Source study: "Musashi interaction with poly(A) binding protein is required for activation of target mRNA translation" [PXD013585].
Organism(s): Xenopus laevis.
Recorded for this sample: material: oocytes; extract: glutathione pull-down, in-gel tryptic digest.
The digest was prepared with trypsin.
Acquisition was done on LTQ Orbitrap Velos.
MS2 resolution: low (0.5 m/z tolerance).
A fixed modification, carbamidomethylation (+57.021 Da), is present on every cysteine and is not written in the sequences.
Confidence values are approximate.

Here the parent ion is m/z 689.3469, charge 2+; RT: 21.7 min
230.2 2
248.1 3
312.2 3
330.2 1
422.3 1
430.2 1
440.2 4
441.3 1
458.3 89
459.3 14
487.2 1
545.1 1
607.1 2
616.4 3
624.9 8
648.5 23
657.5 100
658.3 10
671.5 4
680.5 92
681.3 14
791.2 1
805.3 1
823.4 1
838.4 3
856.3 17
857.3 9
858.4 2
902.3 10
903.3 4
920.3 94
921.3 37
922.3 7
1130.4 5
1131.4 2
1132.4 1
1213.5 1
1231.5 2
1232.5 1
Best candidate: ECLVM[Oxidation]RDPLTK
Confidence: 0.98
Modifications: oxidation on M5; Molecular formula: C57H100N16O19S2; Theoretical neutral mass: 1376.6792 Da; Error: +0.0 ppm; Bonds covered: 4 of 10; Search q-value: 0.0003; Residues whose order the peaks leave open: C2-R6, P8-L9, T10-K11
Labelled peaks:
248.1: y2
440.2: y4-H2O
458.3: y4
459.3: y4 M+1
624.9: y10²⁺
680.5: prec-H2O²⁺
805.3: b6
902.3: b7-H2O
920.3: b7
921.3: b7 M+1
1130.4: b9
1131.4: b9 M+1
1213.5: b10-H2O